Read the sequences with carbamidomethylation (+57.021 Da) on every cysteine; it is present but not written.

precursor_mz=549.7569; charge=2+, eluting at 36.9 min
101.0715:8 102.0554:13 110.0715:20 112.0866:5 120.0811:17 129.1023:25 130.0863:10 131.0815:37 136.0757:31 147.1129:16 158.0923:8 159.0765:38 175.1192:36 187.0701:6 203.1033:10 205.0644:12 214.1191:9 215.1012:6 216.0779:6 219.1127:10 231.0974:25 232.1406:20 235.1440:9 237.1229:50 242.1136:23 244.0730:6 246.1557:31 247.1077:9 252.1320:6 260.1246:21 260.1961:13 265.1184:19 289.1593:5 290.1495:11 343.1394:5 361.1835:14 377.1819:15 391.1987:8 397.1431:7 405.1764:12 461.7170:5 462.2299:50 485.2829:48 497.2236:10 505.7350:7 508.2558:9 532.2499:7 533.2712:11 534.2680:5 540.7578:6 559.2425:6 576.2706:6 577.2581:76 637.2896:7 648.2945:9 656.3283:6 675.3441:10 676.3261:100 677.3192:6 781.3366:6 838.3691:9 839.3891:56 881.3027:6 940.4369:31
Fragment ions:
175.1192,y1
232.1406,y2
361.1835,y3
462.2299,y4
577.2581,y5
676.3261,y6
839.3891,y7
940.4369,y8
159.0765,b2
260.1246,b3
637.2896,b6
158.0923,y1-NH3
559.2425,y5-H2O
461.7170,y8-H2O++
242.1136,b3-H2O
405.1764,b4-H2O
131.0815,a2
187.0701,int(EG)
203.1033,int(TE-CO)
215.1012,int(VN[+0.9840])
231.0974,int(TE)
237.1229,int(TY-CO)
247.1077,int(TY-H2O)
265.1184,int(TY)
102.0554,E immonium
112.0866,R-NH3 immonium
136.0757,Y immonium
Sequence: SATYVN[+0.9840]TEGR (0.99)
Formula: C45H71N13O19
Calculated monoisotopic mass: 1097.4989 Da
Precursor error: +0.3 ppm
Order not fixed by the main ion series: S1-A2

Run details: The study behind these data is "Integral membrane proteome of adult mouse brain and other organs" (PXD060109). This one is from Mus musculus. Sample details: genotype: wild type; material: kidney; extract: integral membrane fraction (carbonate-extracted); time: adult. Digest: trypsin.